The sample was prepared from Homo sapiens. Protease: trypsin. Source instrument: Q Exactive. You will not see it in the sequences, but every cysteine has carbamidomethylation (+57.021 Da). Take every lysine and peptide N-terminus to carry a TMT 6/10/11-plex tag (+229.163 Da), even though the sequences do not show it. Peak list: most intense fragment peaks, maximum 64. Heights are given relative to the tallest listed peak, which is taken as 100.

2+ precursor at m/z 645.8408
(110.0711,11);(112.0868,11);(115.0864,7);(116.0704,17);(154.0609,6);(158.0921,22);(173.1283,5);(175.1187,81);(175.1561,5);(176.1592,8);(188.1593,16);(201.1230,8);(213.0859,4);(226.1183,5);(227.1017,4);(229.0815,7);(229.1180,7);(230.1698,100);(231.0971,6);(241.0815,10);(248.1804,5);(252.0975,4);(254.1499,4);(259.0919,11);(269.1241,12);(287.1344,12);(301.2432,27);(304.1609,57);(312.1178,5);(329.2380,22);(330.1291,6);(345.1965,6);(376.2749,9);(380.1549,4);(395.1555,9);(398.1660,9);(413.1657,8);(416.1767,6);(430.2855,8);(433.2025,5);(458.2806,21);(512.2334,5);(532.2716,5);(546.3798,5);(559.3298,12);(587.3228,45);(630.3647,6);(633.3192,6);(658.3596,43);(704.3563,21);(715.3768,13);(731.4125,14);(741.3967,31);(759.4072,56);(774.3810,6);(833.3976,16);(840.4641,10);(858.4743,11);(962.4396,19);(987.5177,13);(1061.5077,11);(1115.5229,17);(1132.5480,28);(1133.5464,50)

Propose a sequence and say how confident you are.
VEEATVEER (99%)

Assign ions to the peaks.
112.0868 → imm(R-17)
158.0921 → y1-17
173.1283 → internal-TV-28
175.1187 → y1
201.1230 → internal-TV
229.1180 → internal-VE
230.1698 → cleaved tag
231.0971 → internal-EE-28
241.0815 → internal-EE-18
259.0919 → internal-EE
287.1344 → y2-17
301.2432 → a1
304.1609 → y2
312.1178 → internal-EEA-18
329.2380 → b1
330.1291 → internal-EEA
416.1767 → y3-17
430.2855 → a2
433.2025 → y3
458.2806 → b2
532.2716 → y4
559.3298 → a3
587.3228 → b3
630.3647 → a4
633.3192 → y5
658.3596 → b4
704.3563 → y6
731.4125 → a5
741.3967 → b5-18
759.4072 → b5
833.3976 → y7
840.4641 → b6-18
858.4743 → b6
962.4396 → y8
987.5177 → b7

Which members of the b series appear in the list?
b1, b2, b3, b4, b5, b6 and b7.